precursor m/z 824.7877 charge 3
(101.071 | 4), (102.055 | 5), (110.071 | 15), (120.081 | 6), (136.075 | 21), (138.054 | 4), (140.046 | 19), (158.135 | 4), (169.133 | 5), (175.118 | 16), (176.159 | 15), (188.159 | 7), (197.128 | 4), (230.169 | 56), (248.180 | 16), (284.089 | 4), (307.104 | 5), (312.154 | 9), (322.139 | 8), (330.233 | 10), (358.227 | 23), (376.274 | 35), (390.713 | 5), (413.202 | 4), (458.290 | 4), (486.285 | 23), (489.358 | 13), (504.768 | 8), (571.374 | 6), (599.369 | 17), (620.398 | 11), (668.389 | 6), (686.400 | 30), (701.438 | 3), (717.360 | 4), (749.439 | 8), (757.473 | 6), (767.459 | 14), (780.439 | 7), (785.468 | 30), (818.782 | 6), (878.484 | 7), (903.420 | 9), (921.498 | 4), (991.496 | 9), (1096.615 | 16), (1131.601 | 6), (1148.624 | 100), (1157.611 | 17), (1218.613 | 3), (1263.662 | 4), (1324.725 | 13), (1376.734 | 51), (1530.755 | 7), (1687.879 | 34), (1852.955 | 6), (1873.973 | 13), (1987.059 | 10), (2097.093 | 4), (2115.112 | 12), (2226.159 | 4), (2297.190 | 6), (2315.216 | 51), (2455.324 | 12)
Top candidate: (tmt)-QQISVPVDIDNREEMLK(tmt) 99%
Modified residues: a TMT 6/10/11-plex tag on the N-terminus and a TMT 6/10/11-plex tag on K17
Cleavages seen: 13 of 16
Protein: T-complex protein 1 subunit gamma (NEMVEDRAFT_v1g237354, A7SLL4)
Peak labels:
ion	m/z
imm Q	101.071
imm E	102.055
VP-CO internal	169.133
VP internal	197.128
tag ion	230.169
PVD internal	312.154
a1	330.233
b1	358.227
y1	376.274
a2	458.290
b2	486.285
y2	489.358
a3	571.374
b3	599.369
y3	620.398
b4-H2O	668.389
b4	686.400
y4	749.439
a5	757.473
b5-H2O	767.459
b5	785.468
parent-H2O^3+	818.782
y5	878.484
b8	1096.615
y7-NH3	1131.601
y7	1148.624
y8	1263.662
b10	1324.725
y9	1376.734
y12	1687.879
b14	1852.955
y14	1873.973
y15	1987.059
b16	2097.093
y16	2115.112

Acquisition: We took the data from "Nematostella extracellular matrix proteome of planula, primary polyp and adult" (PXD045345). The sample material stems from Nematostella vectensis. Sample details: material: decellularized mesoglea (extracellular matrix). The peptides come from proteins digested with trypsin. Instrument | Q Exactive.